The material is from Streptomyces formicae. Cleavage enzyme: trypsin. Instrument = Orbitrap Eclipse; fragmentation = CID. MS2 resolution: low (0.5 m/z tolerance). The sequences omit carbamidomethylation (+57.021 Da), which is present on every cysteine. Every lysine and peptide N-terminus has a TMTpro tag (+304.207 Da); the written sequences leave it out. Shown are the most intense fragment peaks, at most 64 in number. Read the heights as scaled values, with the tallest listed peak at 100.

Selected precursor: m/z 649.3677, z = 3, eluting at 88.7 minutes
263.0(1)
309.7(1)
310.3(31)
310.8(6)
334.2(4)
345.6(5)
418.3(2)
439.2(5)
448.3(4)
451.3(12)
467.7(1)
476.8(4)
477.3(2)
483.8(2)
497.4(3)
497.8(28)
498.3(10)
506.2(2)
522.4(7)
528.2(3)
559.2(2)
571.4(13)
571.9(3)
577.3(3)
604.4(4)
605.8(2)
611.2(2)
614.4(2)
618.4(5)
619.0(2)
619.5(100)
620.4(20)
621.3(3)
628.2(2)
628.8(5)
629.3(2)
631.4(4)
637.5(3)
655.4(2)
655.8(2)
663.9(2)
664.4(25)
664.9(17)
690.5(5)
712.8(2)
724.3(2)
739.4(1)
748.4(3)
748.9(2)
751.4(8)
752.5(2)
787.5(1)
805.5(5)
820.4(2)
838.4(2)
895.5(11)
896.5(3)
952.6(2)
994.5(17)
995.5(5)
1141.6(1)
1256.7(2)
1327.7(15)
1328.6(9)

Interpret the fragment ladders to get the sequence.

Precursor (3+) at m/z 649.3677: neutral mass 1945.081 Da.

y series, reading in from the C-terminus, initial value water plus a proton (19.018):
y1 451.3: +432.3 = K(+304.21)
y2 522.4: +71.1 = A
y3 619.5: +97.1 = P
y4 690.5: +71.0 = A
y5 805.5: +115.0 = D
y6 952.6: +147.1 = F
From the final y ion to the whole peptide (MH+): 993.5 = a gap of unknown composition

Here is the b series, read from the N-terminus and starting from a proton (1.007):
b1 418.3: +417.3 = L/I with the terminal +304.21
b 604.4: +186.1 = a gap (could be W, or A + D, or E + G, or S + V, in either order)
b 751.4: +147.0 = F
b 838.4: +87.0 = S
b 895.5: +57.1 = G
b 994.5: +99.0 = V
b 1256.7: +262.2 = a gap (could be D + F, or D + M(+15.99), or M + M, or V + Y, in either order)
b 1327.7: +71.0 = A
What remains between the final b ion and the whole peptide (MH+, less water)? 600.4 = a gap of unknown composition

Result: L[186.1 Da]FSGVFDAPAK, incomplete where a mass is shown. L is written for L/I.

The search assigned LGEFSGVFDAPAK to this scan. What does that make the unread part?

186.1: GE, 186.064 by calculation
Whole peptide: calculated 1945.081 Da, measured 1945.081.

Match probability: 99%
Explained peaks: y1 = 451.3, y2 = 522.4, y3 = 619.5, y3(2+) = 310.3, y4 = 690.5, y5 = 805.5, y6 = 952.6, y6(2+) = 476.8, b1 = 418.3, b3 = 604.4, b4 = 751.4, b5 = 838.4, b6 = 895.5, b6(2+) = 448.3, b7 = 994.5, b7(2+) = 497.8, b8(2+) = 571.4, b9 = 1256.7, b10 = 1327.7, b10(2+) = 664.4, b12(2+) = 748.4, b6-18(2+) = 439.2, b10-18(2+) = 655.4, y3+i = 620.4, b4+i = 752.5, b6+i = 896.5, b7+i = 995.5, b10+i = 1328.6